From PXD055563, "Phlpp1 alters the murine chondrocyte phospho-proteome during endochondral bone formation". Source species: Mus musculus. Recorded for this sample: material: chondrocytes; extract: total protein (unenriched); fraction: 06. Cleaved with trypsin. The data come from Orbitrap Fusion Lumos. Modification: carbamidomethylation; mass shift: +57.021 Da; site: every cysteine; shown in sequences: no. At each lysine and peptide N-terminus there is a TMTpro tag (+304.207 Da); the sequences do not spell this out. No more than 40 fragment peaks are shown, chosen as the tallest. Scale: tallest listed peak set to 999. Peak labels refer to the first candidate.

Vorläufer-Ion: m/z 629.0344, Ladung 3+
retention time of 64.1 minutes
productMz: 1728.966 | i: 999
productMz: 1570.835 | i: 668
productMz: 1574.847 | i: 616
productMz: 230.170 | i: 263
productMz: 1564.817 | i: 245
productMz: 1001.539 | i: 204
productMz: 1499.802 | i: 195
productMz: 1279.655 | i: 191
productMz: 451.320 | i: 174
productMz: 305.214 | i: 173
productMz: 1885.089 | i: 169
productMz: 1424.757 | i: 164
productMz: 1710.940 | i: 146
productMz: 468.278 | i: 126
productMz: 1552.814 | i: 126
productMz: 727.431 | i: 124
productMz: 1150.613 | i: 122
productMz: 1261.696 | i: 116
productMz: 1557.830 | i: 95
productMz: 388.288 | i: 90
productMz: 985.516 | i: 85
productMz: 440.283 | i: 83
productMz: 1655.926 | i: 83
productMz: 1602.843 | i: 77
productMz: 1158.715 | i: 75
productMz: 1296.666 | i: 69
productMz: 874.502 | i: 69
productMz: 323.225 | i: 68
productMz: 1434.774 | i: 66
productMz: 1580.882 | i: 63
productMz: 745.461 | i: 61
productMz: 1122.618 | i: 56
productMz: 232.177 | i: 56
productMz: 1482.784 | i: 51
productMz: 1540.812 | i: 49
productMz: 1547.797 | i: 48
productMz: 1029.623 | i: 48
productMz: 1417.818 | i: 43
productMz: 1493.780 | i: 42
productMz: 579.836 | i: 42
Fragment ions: 451.320: y1; 727.431: y3; 985.516: y5; 1417.818: y6; 468.278: b1; 1029.623: b3; 579.836: b4^2; 1434.774: b6; 440.283: a1; 1885.089: prec; 305.214: cleaved tag
Peptide matches:
- YKEEFEK [90%]
PTMs: only the fixed ones; Calculated monoisotopic mass: 1884.0815 Da; Mass error: -0.0 ppm; Share of listed intensity explained: 18%; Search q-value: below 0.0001; From protein: LIM and SH3 domain protein 1 (Lasp1, Q61792); Taxon: Mus musculus